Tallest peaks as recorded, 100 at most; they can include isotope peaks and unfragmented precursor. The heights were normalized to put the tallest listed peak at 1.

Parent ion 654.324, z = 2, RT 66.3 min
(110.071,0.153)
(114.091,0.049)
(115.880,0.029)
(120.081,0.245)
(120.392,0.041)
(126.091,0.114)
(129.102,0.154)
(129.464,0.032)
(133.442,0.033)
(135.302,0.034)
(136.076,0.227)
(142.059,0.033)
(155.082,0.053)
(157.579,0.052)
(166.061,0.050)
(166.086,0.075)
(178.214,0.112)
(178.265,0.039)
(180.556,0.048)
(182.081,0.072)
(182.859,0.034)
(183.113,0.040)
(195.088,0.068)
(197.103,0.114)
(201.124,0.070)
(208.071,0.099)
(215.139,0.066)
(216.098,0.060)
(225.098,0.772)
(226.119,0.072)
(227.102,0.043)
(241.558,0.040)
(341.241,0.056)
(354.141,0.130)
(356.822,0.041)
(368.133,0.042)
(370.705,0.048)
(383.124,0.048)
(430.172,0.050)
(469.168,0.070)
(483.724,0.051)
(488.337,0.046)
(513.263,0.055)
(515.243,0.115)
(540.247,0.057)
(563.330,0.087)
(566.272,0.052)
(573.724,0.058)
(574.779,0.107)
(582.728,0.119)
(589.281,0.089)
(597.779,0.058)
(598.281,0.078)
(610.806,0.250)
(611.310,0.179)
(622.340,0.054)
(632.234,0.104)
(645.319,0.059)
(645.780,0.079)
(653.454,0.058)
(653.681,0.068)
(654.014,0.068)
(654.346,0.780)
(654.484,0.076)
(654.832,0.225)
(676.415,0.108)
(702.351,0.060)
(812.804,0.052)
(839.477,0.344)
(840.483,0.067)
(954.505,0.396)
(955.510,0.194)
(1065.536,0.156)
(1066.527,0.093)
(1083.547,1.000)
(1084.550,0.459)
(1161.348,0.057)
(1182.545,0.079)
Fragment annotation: 110.071 is H immonium, 114.091 is y1-H2O+, 120.081 is F immonium, 136.076 is Y immonium, 197.103 is a2+, 225.098 is b2+, 354.141 is b3+, 469.168 is b4+, 515.243 is b8++, 563.330 is y4+, 610.806 is y9++, 611.310 is y9++ isotope, 632.234 is b5+, 645.319 is precursor-H2O++, 676.415 is y5+, 839.477 is y6+, 840.483 is y6+ isotope, 954.505 is y7+, 955.510 is y7+ isotope, 1065.536 is y8-H2O+, 1083.547 is y8+, 1084.550 is y8+ isotope
Candidates, best first: {"SHEDYIRQFL": "99%"}
Chemical formula: C59H86N16O18
Monoisotopic mass: 1306.6306 Da
Explained intensity: 55%
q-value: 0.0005
Protein match: Biliverdin reductase A (BLVRA, P53004)
Organism: Homo sapiens
Measured neutral mass: 1306.633 Da
Residues the ladder does not order: R7-Q8, F9-L10

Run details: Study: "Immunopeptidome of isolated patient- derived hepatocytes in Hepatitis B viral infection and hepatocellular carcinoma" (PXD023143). In terms of species, the sample is from Homo sapiens. Experimental condition: extract: HLA-I bound peptides (immunoprecipitation). No protease step here; the peptides were measured undigested. Measured on Orbitrap Fusion Lumos (HCD).